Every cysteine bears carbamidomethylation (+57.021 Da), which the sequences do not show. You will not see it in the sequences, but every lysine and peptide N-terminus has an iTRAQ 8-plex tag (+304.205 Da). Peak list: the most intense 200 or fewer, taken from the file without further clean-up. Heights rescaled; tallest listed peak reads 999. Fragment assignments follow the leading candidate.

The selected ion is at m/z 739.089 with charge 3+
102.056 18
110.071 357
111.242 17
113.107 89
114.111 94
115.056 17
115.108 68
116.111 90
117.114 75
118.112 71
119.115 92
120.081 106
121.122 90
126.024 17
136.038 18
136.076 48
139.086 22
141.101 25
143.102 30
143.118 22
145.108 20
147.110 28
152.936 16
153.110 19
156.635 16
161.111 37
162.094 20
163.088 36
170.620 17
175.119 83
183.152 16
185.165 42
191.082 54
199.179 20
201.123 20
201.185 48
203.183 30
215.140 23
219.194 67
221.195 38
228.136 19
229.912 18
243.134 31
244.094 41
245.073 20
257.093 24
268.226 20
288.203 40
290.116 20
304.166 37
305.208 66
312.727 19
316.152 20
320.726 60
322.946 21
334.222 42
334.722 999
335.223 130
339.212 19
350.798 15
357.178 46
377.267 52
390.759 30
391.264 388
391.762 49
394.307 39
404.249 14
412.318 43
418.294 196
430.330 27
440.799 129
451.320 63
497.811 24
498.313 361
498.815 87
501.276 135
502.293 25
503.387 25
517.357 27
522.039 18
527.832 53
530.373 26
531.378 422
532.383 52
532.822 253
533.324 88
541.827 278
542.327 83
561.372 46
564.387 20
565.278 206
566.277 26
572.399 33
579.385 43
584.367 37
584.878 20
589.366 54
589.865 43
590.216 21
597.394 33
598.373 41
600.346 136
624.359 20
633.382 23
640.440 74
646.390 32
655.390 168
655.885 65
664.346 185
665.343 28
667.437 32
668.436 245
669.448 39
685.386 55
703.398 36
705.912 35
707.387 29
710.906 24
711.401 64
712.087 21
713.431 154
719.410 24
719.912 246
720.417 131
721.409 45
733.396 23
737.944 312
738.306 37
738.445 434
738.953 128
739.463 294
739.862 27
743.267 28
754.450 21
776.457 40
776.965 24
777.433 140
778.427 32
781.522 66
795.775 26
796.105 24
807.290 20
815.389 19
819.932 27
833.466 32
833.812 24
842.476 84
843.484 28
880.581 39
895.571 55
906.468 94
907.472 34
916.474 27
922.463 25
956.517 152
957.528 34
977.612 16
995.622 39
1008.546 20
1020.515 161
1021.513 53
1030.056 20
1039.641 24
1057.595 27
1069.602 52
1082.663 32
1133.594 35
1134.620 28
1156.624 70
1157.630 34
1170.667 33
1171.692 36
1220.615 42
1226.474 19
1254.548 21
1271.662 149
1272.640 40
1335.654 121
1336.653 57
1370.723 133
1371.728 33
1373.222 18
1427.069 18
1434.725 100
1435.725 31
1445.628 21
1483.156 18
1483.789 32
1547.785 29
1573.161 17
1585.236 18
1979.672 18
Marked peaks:
y1 +R: 175.119
y5: 565.278
y6 +V: 664.346
y7 +L: 777.433
y8 +E: 906.468
y9 +N: 1020.515
y10 +L: 1133.594
y11 +S: 1220.615
y12 +D: 1335.654
y13 +V: 1434.725
y14 +I: 1547.785
b1 +L: 418.294
b2 +L: 531.378
b3 +H: 668.436
b3 2+: 334.722
b4 +I: 781.522
b4 2+: 391.264
b5 +V: 880.581
b5 2+: 440.799
b6 +D: 995.622
b6 2+: 498.313
b7 +S: 1082.663
b7 2+: 541.827
b8 2+ +L: 598.373
b9 2+ +N: 655.390
b10 2+ +E: 719.912
b11 2+ +L: 776.457
y5-CH4SO: 501.276
y6-CH4SO: 600.346
y7-CH4SO: 713.431
y8-CH4SO: 842.476
y9-CH4SO: 956.517
y10-CH4SO: 1069.602
y11-CH4SO: 1156.624
y12-CH4SO: 1271.662
y13-CH4SO: 1370.723
b6-H2O: 977.612
b7-H2O 2+: 532.822
b8-H2O 2+: 589.366
b9-H2O 2+: 646.390
b10-H2O 2+: 710.906
b10-NH3 2+: 711.401
a2: 503.387
a3: 640.440
precursor-NH3 3+: 733.396
int SL: 201.123
int EL-CO: 215.140
int LN: 228.136
int EL: 243.134
int NE: 244.094
int DSL: 316.152
int LNE: 357.178
Imm-E: 102.056
Imm-H: 110.071
tag reporter: 113.107
tag reporter: 114.111
tag reporter: 115.108
tag reporter: 116.111
tag reporter: 117.114
tag reporter: 118.112
tag reporter: 119.115
tag reporter: 121.122
b3 2+ isotope: 335.223
b4 2+ isotope: 391.762
b6 2+ isotope: 498.815
b2 isotope: 532.383
b7-H2O 2+ isotope: 533.324
b7 2+ isotope: 542.327
y5 isotope: 566.277
b8-H2O 2+ isotope: 589.865
b10 2+ isotope: 720.417
b11 2+ isotope: 776.965
y8-CH4SO isotope: 843.484
y8 isotope: 907.472
y9-CH4SO isotope: 957.528
y9 isotope: 1021.513
y11-CH4SO isotope: 1157.630
y12 isotope: 1336.653
y13-CH4SO isotope: 1371.728
y13 isotope: 1435.725
Proposed sequence: LLHIVDSLNELVGM[+15.9949]VSR 0.99
Formula: C90[13C]7H167N26[15N]O29S | Calculated mass: 2214.2349 Da | Explained intensity: 66% | Cleavages seen: 13 of 16 | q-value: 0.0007 | Source protein: 116 kDa U5 small nuclear ribonucleoprotein component (PHATRDRAFT_45319, B7FX99) | Position in protein: 299-315 | Protein's organism: Phaeodactylum tricornutum | Neutral mass: 2214.245 Da | Order not fixed by the main ion series: G13-S16

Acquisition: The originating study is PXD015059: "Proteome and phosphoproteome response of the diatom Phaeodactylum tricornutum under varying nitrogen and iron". The sample was prepared from Phaeodactylum tricornutum. Conditions of this sample: material: cells. Digested with trypsin. For these measurements the instrument was LTQ Orbitrap Velos.